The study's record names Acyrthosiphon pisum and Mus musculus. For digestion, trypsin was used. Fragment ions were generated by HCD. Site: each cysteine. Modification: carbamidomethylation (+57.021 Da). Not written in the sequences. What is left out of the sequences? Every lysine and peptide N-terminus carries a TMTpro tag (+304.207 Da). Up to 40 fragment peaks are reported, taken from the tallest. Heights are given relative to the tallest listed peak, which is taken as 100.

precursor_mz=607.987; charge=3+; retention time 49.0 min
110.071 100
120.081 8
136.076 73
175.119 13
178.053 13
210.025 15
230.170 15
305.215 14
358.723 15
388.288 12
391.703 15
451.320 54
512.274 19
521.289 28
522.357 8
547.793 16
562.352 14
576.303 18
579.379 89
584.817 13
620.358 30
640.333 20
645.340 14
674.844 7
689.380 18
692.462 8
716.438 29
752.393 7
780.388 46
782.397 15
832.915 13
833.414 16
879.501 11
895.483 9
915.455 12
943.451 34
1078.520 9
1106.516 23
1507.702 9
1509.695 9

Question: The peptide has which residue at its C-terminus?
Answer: Lysine [K].

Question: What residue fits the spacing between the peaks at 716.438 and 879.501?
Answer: The separation is 163.063, consistent with tyrosine (Y) at residue mass 163.063.

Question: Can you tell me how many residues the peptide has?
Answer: Residues: 9.

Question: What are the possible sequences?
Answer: TDVCYYHQK, 0.99

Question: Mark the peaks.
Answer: {"y1": 451.32, "y2": 579.38, "y3": 716.44, "y3(2+)": 358.72, "y4": 879.50, "b2": 521.29, "b3": 620.36, "b4": 780.39, "b5": 943.45, "b6": 1106.52, "y2-17": 562.35, "a4": 752.39, "a5": 915.46, "a6": 1078.52, "imm. H": 110.07, "imm. Y": 136.08, "tag ion": 305.22}